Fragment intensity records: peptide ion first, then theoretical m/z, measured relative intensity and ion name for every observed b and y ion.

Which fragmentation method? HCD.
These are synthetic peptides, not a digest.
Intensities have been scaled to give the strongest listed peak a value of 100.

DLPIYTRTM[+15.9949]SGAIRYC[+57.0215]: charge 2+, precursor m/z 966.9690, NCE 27
179.048; 4 y(1)
229.118; 2 b(2)
326.171; 4 b(3)
342.112; 5 y(2)
439.255; 3 b(4)
498.213; 2 y(3)
739.356; 3 y(6)
796.417; 7 b(14)++
852.913; 10 y(14)++
859.467; 2 b(7)
877.948; 57 b(15)++
909.456; 100 y(15)++
1074.471; 2 y(9)

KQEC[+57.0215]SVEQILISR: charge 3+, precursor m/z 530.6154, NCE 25
175.119; 11 y(1)
244.663; 5 y(4)++
262.151; 18 y(2)
301.205; 5 y(5)++
317.137; 3 b(5)++
365.235; 3 y(6)++
366.671; 3 b(6)++
375.235; 48 y(3)
386.203; 4 b(3)
429.756; 2 y(7)++
431.192; 13 b(7)++
488.319; 100 y(4)
495.221; 15 b(8)++
546.234; 4 b(4)
551.763; 13 b(9)++
601.403; 37 y(5)
633.266; 18 b(5)
667.343; 3 y(11)++
708.364; 2 b(12)++
729.462; 25 y(6)
731.372; 10 y(12)++
732.334; 32 b(6)
858.504; 14 y(7)
861.377; 17 b(7)
989.436; 34 b(8)
1102.520; 11 b(9)
1215.604; 1 b(10)

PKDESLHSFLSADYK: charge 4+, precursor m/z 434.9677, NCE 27
147.113; 62 y(1)
248.624; 12 y(4)++
310.176; 100 y(2)
347.838; 13 b(9)+++
404.203; 28 b(7)++
423.215; 17 y(11)+++
425.203; 54 y(3)
447.719; 72 b(8)++
496.240; 57 y(4)
521.254; 86 b(9)++
577.796; 47 b(10)++
583.272; 81 y(5)
621.312; 15 b(11)++

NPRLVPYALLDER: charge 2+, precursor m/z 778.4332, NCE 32
175.119; 27 y(1)
304.162; 100 y(2)
368.204; 4 b(3)
456.259; 3 b(8)++
481.288; 3 b(4)
580.357; 7 b(5)
672.885; 9 y(11)++
721.412; 5 y(12)++
911.510; 7 b(8)
976.510; 24 y(8)
1024.594; 8 b(9)
1075.578; 7 y(9)
1137.678; 5 b(10)
1188.662; 10 y(10)
1252.705; 74 b(11)
1381.747; 9 b(12)

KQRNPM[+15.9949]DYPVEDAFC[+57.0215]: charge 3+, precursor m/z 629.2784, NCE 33
179.048; 100 y(1)
257.161; 1 b(2)
326.117; 25 y(2)
386.200; 1 b(6)++
397.154; 1 y(3)
413.262; 1 b(3)
443.714; 3 b(7)++
525.245; 11 b(8)++
527.305; 2 b(4)
573.772; 5 b(9)++
623.306; 11 b(10)++
687.827; 4 b(11)++
745.341; 16 b(12)++
771.393; 1 b(6)
780.859; 9 b(13)++
854.393; 1 b(14)++
886.420; 4 b(7)
1049.483; 4 b(8)

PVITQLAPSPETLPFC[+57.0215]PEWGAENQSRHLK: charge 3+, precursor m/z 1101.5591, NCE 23
197.128; 19 b(2)
310.213; 18 b(3)
411.260; 17 b(4)
539.319; 23 b(5)
570.299; 3 y(10)++
652.403; 36 b(6)
723.440; 76 b(7)
776.387; 7 y(13)++
856.402; 4 y(14)++
907.525; 4 b(9)
978.463; 11 y(16)++
1085.529; 5 y(18)++
1198.576; 10 y(20)++
1290.619; 100 y(22)++
1326.137; 29 y(23)++
1347.752; 4 b(13)
1382.679; 8 y(24)++